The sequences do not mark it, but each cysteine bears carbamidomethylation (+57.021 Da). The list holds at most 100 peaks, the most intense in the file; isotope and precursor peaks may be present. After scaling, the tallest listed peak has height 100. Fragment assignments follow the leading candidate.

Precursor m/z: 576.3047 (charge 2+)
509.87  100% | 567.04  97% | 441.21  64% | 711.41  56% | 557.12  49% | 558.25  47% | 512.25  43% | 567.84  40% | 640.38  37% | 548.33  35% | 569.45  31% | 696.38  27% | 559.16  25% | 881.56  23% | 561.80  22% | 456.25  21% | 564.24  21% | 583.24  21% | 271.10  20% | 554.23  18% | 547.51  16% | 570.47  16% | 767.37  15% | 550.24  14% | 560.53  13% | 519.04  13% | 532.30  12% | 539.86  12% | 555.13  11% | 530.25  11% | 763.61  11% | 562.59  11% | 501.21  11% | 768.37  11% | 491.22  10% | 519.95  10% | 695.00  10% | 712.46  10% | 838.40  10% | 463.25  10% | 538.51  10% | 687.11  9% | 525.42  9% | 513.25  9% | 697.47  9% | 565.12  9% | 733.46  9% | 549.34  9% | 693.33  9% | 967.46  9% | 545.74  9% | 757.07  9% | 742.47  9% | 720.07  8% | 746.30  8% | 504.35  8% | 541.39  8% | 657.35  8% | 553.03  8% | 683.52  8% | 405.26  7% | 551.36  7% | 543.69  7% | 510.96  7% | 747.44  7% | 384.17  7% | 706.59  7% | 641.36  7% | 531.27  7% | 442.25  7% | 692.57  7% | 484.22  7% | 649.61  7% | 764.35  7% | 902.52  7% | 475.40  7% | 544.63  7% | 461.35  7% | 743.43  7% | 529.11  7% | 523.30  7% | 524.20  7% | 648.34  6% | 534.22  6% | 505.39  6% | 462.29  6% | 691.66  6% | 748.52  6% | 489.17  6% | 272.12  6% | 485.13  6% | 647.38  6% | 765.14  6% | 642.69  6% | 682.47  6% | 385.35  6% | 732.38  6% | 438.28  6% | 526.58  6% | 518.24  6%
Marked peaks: 271.10 [y2 +HD]; 384.17 [y3 +L]; 441.21 [y4 +G]; 512.25 [y5 +A]; 583.24 [y6 +A]; 696.38 [y7 +L]; 767.37 [y8 +A]; 838.40 [y9 +A]; 967.46 [y10 +E]; 456.25 [b5]; 569.45 [b6 +L]; 640.38 [b7 +A]; 711.41 [b8 +A]; 881.56 [b10 +GL]; 509.87 [b11++ +H]; 438.28 [b5-H2O]; 693.33 [b8-H2O]; 567.04 [parent-H2O++]; 442.25 [y4 isotope]; 513.25 [y5 isotope]; 570.47 [b6 isotope]; 641.36 [b7 isotope]; 697.47 [y7 isotope]; 712.46 [b8 isotope]
Rank 1: ALEAALAAGLHD
Confidence in the match: 99%
Also possible: none close
Calculated monoisotopic mass: 1150.5982 Da | Mass error: -2.9 ppm | Bond coverage: 10 of 11 | Observed mass: 1150.595 Da | Cleavage: one end was not made by the enzyme

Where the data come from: Experimental condition: run type: standard; material: synthetic tryptic peptide pool. Precursors were fragmented using CID; instrument: Orbitrap Fusion ETD. Expect fragment mass errors of up to 0.5 m/z. These are synthetic peptides, not a digest.